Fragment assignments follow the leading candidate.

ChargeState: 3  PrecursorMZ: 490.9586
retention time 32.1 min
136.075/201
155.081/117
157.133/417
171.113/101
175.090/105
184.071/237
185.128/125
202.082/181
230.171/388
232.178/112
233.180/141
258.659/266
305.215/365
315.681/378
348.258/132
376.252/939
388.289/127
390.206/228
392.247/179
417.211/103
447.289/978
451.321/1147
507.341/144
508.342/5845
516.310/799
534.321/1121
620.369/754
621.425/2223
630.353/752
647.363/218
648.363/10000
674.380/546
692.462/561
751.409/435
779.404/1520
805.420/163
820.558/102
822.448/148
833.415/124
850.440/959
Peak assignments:
y1 451.321
y2 508.342
y3 621.425
y4 692.462
b1 376.252
b2 447.289
b3 534.321
b4 648.363
b5 779.404
b6 850.440
b3-H2O 516.310
b4-H2O 630.353
b6-NH3 833.415
a1 348.258
a4 620.369
a5 751.409
a6 822.448
int AL-CO 157.133
int LG 171.113
int SN-H2O 184.071
int AL 185.128
int SN 202.082
intact tag 305.215
Proposed peptide: [TMTpro]-AASNMALGK[TMTpro]
Est. probability: 0.99
Mods: a TMTpro tag on the N-terminus and a TMTpro tag on K9; Elemental formula: C51[13C]14H113N13[15N]4O18S; Bond coverage: 8 of 8; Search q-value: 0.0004; Observed mass: 1469.854 Da; Stretches of unproven order: none

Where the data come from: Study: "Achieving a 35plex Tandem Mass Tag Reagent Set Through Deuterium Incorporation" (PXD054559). The sample was sourced from Homo sapiens. Sample conditions: material: cells. Cleaved with trypsin. MS2 fragmentation method: HCD.